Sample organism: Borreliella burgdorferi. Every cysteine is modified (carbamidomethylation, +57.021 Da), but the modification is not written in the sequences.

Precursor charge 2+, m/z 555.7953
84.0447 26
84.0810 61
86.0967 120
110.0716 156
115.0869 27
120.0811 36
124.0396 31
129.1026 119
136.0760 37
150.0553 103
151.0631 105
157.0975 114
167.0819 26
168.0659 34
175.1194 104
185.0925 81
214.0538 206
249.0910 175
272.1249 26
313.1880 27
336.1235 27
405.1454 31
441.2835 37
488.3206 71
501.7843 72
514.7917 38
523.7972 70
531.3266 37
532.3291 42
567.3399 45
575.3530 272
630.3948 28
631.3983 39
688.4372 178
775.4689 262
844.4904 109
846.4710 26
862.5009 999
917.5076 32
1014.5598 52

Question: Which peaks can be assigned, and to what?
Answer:
86.0967 L/I immonium
175.1194 y1
185.0925 b2-64
249.0910 b2
272.1249 b3-64
336.1235 b3
405.1454 b4-18
488.3206 y4
523.7972 precursor-64^2
575.3530 y5
688.4372 y6
775.4689 y7
844.4904 y8-18
862.5009 y8

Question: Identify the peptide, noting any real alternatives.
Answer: TM(ox)SSLSSLIR
Est. probability: 0.99